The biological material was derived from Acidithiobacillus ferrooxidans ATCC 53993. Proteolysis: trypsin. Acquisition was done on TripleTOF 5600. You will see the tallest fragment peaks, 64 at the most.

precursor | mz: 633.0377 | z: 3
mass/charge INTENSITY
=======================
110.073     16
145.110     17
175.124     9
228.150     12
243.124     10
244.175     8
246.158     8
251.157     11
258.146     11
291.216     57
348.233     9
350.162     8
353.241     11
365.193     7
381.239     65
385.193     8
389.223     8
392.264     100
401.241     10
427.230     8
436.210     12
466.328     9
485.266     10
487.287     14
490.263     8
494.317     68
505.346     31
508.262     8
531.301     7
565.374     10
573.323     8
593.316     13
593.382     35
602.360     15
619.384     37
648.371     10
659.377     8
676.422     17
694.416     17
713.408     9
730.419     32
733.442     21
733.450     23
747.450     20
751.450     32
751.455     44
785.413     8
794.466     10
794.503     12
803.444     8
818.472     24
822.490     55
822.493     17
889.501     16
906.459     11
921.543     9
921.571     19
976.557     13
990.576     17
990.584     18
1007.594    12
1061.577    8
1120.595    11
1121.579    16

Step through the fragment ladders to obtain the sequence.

The precursor ion (m/z 633.0377, charge 3+) has a neutral mass of 1896.091 Da.

y-ion series, C-terminus onward, starting at 19.018 (water plus a proton):
y1 291.216: +272.198 = K(+144.10)
y2 392.264: +101.048 = T
y3 505.346: +113.082 = L/I
y4 619.384: +114.038 = N
y5 747.450: +128.066 = Q
y6 818.472: +71.022 = A
y8 976.557: +158.085 = a gap, perhaps A + S, or G + T
MH+ minus the last y ion: 920.54 = a stretch that the mass alone does not identify

Start at 1.007 (a proton) and follow the b series from the N-terminus:
b1 244.175: +243.168 = V with the terminal +144.10
b2 381.239: +137.064 = H
b3 494.317: +113.078 = L/I
b4 593.382: +99.065 = V
b6 751.455: +158.073 = a gap, perhaps A + S, or G + T
b7 822.493: +71.038 = A
b8 921.571: +99.078 = V

From these steps alone: (itraq4)-VHLV[158.073 Da]AV[158.085 Da]AQNLTK(itraq4). Leu and Ile weigh the same, so both are written L.

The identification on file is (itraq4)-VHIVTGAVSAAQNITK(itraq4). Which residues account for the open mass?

158.073 Da is TG, whose residues add up to 158.069.
158.085 Da is SA, whose residues add up to 158.069.
Calculated mass 1896.104 Da; observed 1896.091 Da.

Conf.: 99%
Fragment assignments: 392.264 y2, 494.317 b3, 381.239 b2, 291.216 y1, 751.455 b6, 619.384 y4, 593.382 b4, 730.419 y5-NH3, 505.346 y3, 818.472 y6, 733.450 b6-H2O, 747.450 y5, 921.571 b8, 990.584 b9-H2O, 676.422 b5-H2O, 822.493 b7, 145.110 tag ion, 110.073 imm. H, 602.360 y4-NH3, 976.557 y8, 794.503 a7, 353.241 a2, 258.146 int. VTG, 466.328 a3, 427.230 int. AQNI, 244.175 b1